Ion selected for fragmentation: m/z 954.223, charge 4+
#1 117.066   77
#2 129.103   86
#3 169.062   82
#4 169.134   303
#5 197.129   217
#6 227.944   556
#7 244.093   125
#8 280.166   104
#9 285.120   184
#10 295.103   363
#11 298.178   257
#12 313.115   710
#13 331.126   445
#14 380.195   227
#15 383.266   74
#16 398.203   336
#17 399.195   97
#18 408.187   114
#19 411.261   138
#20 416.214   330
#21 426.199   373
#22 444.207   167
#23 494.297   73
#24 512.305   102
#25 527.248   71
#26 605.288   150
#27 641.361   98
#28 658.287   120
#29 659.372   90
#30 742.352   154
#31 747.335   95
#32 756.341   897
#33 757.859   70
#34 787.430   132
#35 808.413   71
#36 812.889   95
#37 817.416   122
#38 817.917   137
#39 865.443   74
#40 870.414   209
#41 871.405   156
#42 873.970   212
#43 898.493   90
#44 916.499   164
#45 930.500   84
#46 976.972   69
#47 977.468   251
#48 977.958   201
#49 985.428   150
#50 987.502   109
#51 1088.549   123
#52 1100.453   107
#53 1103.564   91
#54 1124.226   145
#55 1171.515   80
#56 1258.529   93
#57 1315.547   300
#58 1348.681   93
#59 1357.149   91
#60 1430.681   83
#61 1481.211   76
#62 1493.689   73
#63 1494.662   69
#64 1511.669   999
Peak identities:
y5 605.288
y6 +H 742.352
y8 +GA 870.414
y9 +D 985.428
y10 +D 1100.453
y11 +A 1171.515
y12 +S 1258.529
y13 +G 1315.547
y13 2+ 658.287
y15 +PV 1511.669
y15 2+ 756.341
y16 2+ +L 812.889
y32 3+ 1124.226
b3 +EGG 244.093
b4 +S 331.126
b5 +I 444.207
y1-H2O 129.103
y15-H2O 1493.689
y15-NH3 1494.662
y15-H2O 2+ 747.335
b2-H2O 169.062
b4-H2O 313.115
b5-H2O 426.199
b27-H2O 2+ 1348.681
a5 416.214
int. PV-CO 169.134
int. PV 197.129
int. SIP-H2O 280.166
int. SIP 298.178
int. IPVT 411.261
int. PVTLT 512.305
int. PVGSAD 527.248
int. PVTLTF 659.372
Sequence: EGGSIPVTLTFQEATGKNVM[Oxidation]LLPVGSADDGAHSQNEK
ID confidence: 90%
Modifications: oxidation on M20
Matched intensity: 62%
Cleavages seen: 13 of 36
Neutral mass: 3812.863 Da

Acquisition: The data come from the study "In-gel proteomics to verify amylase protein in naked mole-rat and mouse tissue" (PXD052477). Species in the dataset: Mus musculus and Heterocephalus glaber. Conditions of this sample: extract: in-gel tryptic digest. Proteins were digested with trypsin. Acquisition details: instrument Orbitrap Exploris 480, fragmentation HCD.